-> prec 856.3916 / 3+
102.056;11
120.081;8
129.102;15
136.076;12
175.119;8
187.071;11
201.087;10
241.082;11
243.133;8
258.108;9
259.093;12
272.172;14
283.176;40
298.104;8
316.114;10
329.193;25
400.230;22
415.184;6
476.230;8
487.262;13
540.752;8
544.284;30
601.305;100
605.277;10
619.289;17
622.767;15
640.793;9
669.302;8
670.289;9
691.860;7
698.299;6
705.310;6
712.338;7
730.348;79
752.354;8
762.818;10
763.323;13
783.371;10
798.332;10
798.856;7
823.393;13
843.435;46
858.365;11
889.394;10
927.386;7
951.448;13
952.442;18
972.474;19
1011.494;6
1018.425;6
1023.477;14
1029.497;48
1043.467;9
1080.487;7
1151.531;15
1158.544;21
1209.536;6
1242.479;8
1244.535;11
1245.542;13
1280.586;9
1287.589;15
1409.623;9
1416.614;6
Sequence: (+42.01)-ASPGKPGADEAQEEEGELEGGSAGPR
Probability: 0.99
Molecular formula: C104H163N31O45; Precursor mass error: +4.3 ppm; Cleavages seen: 18 of 25; From protein: EF-hand calcium-binding domain-containing protein 4A (CRACR2B, Q8N4Y2); Position in protein: 2-27; Taxon: Homo sapiens; Order taken from the database: A1-S2, P3-D9
Peak labels: 175.119 = y1+, 272.172 = y2+, 329.193 = y3+, 400.230 = y4+, 487.262 = y5+, 544.284 = y6+, 601.305 = y7+, 730.348 = y8+, 843.435 = y9+, 972.474 = y10+, 1029.497 = y11+, 1158.544 = y12+, 1287.589 = y13+, 1416.614 = y14+, 201.087 = b2+, 823.393 = b9+, 952.442 = b10+, 1023.477 = b11+, 1151.531 = b12+, 1280.586 = b13+, 640.793 = b13++, 1409.623 = b14+, 705.310 = b14++, 712.338 = y8-H2O+, 1011.494 = y11-H2O+, 187.071 = int(AD), 241.082 = int(EE-H2O), 243.133 = int(EL), 258.108 = int(QE), 259.093 = int(EE), 283.176 = int(PGK), 298.104 = int(ADE-H2O), 316.114 = int(ADE), 102.056 = imm E

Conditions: The sample analysed here came from Homo sapiens. Recorded for this sample: material: FFPE prostate tissue; extract: whole cell protein extract; method: super-SILAC spike-in, SAX fractionation, Q Exactive. enzyme=trypsin. Spectra were acquired by HCD fragmentation.